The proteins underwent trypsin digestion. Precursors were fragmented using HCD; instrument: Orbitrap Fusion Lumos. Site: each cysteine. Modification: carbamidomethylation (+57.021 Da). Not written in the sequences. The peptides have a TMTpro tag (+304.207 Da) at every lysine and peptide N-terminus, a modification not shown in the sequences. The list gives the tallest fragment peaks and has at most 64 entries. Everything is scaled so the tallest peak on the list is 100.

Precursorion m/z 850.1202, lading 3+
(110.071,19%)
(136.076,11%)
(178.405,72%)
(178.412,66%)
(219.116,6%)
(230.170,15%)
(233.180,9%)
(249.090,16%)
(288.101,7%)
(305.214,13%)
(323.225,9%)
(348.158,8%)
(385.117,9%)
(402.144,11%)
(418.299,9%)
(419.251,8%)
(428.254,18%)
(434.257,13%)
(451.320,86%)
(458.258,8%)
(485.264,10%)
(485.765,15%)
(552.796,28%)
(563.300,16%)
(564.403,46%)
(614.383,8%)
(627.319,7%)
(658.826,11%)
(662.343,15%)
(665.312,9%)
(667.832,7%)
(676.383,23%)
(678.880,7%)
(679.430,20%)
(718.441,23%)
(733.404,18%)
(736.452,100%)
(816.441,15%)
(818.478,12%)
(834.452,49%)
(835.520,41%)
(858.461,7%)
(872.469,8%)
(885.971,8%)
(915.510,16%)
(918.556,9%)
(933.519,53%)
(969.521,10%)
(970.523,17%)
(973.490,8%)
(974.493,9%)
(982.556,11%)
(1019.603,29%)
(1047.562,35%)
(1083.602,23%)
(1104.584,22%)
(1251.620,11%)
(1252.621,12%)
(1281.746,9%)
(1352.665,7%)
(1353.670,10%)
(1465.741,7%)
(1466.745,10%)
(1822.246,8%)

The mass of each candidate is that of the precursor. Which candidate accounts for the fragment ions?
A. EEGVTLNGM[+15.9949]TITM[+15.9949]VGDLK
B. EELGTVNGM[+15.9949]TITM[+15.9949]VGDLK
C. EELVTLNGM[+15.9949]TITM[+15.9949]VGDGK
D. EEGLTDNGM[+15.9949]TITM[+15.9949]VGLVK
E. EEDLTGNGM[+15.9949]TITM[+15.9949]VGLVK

Choose B, EELGTVNGM[+15.9949]TITM[+15.9949]VGDLK.

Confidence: 99%
Peak labels: 451.320 is y1 +K, 564.403 is y2 +L, 679.430 is y3 +D, 736.452 is y4 +G, 835.520 is y5 +V, 982.556 is y6 +M[+15.9949], 1083.602 is y7 +T, 434.257 is b1 +E, 563.300 is b2 +E, 676.383 is b3 +L, 733.404 is b4 +G, 834.452 is b5 +T, 933.519 is b6 +V, 1047.562 is b7 +N, 1104.584 is b8 +G, 1251.620 is b9 +M[+15.9949], 1352.665 is b10 +T, 1465.741 is b11 +I, 718.441 is y4-H2O, 918.556 is y6-CH4SO, 1019.603 is y7-CH4SO, 816.441 is b5-H2O, 915.510 is b6-H2O, 249.090 is int M[+15.9949]T, 348.158 is int TM[+15.9949]V, 305.214 is tag ion, 1252.621 is b9 13C, 1353.670 is b10 13C, 1466.745 is b11 13C